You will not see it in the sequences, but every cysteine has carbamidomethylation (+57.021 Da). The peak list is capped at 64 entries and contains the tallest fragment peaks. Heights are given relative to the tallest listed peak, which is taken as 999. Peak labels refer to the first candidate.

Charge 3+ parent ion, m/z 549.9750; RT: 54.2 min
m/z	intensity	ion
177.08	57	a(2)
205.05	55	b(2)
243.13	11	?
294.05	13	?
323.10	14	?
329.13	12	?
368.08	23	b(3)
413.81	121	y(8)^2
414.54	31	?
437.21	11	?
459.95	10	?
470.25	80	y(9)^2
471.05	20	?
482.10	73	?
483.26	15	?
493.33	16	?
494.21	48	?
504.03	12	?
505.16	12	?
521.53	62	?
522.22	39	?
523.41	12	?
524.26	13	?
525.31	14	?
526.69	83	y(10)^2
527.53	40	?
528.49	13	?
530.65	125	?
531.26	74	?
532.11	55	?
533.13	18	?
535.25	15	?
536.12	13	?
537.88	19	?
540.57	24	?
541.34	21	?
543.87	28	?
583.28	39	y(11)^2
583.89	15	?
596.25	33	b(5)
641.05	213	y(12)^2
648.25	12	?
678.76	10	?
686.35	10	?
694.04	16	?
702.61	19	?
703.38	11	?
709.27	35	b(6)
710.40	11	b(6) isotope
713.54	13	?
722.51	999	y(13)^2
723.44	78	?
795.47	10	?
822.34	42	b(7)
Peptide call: GFYDLLISIHLASAK (confidence 99%)
Elemental formula: C78H122N18O21; Matched intensity: 62%; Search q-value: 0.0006; Termini: one end was not made by the enzyme; Residues the ladder does not order: G1-F2, S8-K15

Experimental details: Sample details: run type: standard; material: synthetic tryptic peptide pool. Data were collected with CID fragmentation on Orbitrap Fusion ETD. Expect fragment mass errors of up to 0.5 m/z. Origin: chemical peptide synthesis.